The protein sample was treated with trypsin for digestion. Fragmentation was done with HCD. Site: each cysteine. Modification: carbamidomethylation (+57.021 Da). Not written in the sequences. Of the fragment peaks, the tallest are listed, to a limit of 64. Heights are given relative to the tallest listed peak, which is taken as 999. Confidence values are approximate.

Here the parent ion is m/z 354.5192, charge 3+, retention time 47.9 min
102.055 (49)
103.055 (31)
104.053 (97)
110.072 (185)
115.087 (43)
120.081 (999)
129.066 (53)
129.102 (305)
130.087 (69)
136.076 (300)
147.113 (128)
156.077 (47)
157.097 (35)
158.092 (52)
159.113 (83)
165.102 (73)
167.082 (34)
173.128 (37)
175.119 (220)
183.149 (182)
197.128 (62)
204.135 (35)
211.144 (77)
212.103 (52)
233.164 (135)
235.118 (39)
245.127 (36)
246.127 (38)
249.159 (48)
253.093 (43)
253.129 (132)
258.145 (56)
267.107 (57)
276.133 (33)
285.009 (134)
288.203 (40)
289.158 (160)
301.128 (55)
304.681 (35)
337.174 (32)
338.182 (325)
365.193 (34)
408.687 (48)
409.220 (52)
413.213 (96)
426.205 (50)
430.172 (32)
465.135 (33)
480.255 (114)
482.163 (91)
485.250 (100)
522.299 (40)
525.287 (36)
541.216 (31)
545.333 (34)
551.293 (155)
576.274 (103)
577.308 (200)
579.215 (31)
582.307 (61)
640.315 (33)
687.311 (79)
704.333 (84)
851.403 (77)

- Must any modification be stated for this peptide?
  No modifications to list.

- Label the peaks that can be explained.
  immonium F 120.081
y1-18 129.102
immonium Y 136.076
immonium H 110.072
a2 183.149
y1 147.113
y4 576.274
y3 413.213
y5 704.333
y5-17 687.311
y6 851.403
b2 211.144
y1-17 130.087
y2-18 258.145
y6^2 426.205
immonium E 102.055
int(YHE) 430.172

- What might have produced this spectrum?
  PLFQYHEK
Confidence: high

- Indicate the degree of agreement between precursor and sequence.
  The mass error is +1.5 ppm, as the calculated m/z is 354.5187.